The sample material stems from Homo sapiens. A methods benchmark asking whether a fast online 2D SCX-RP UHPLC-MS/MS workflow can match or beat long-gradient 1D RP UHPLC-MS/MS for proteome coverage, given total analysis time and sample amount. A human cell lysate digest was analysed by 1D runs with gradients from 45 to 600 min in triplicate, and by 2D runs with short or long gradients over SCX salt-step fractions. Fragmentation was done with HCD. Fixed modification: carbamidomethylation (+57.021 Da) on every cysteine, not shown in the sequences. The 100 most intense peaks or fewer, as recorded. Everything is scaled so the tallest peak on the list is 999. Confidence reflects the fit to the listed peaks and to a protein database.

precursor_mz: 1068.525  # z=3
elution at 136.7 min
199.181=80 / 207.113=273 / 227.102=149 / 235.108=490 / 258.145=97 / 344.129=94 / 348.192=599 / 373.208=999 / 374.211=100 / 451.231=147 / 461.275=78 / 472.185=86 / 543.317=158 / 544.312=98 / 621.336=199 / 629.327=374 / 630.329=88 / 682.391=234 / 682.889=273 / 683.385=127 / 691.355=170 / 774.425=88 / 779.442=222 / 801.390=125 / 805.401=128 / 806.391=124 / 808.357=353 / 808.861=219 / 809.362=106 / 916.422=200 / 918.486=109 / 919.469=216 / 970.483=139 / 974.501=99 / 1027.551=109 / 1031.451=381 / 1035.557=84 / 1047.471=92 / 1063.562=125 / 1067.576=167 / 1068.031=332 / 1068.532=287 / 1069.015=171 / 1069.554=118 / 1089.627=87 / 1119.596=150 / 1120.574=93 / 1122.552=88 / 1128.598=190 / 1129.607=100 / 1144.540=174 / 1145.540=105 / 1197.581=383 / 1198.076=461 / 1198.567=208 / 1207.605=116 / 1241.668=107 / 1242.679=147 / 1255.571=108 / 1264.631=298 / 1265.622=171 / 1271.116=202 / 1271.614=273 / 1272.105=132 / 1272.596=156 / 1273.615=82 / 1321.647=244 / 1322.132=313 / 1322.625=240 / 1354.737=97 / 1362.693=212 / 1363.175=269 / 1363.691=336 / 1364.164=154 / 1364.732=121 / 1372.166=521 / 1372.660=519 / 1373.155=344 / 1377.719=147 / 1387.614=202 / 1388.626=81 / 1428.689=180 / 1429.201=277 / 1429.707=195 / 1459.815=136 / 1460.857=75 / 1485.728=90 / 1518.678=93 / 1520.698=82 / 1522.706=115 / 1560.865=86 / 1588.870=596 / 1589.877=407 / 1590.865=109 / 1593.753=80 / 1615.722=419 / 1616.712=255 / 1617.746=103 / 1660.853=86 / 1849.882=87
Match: SFLLTTFPRPVTVEPMDQLDDEEGLPEK
Probability: 90%
Mods: none
Molecular formula: C143H223N33O48S
Calculated mass: 3202.5744 Da
Intensity explained: 62%
Cleavages seen: 16 of 27
Organism: Homo sapiens
Measured neutral mass: 3202.553 Da
Residues the ladder does not order: S1-F2, P8-V13, D17-Q18, G24-L25, P26-K28
Fragment annotation: 373.21 is y3, 543.32 is y5, 801.39 is y7, 916.42 is y8, 1031.45 is y9, 1144.54 is y10, 1387.61 is y12, 1518.68 is y13, 1615.72 is y14, 808.36 is y14++, 1197.58 is y21++, 1271.12 is y22++, 1321.65 is y23++, 1372.17 is y24++, 1428.69 is y25++, 235.11 is b2, 348.19 is b3, 461.28 is b4, 1459.82 is b13, 1588.87 is b14, 258.15 is y2-H2O, 1255.57 is y11-NH3, 1363.18 is y24-H2O++, 544.31 is b5-H2O, 1242.68 is b11-NH3, 1322.13 is b23-H2O++, 207.11 is a2, 1068.53 is parent+++, 227.10 is int. EP, 344.13 is int. PMD, 472.19 is int. PMDQ, 374.21 is y3 iso1, 808.86 is y14++ iso1, 809.36 is y14++ iso2, 1145.54 is y10 iso1, 1198.08 is y21++ iso1, 1271.61 is y22++ iso1, 1272.11 is y22++ iso2, 1272.60 is y22++ iso3, 1322.63 is b23-H2O++ iso1, 1372.66 is y24++ iso1, 1373.16 is y24++ iso2, 1388.63 is y12 iso1, 1429.20 is y25++ iso1, 1429.71 is y25++ iso2, 1589.88 is b14 iso1, 1616.71 is y14 iso1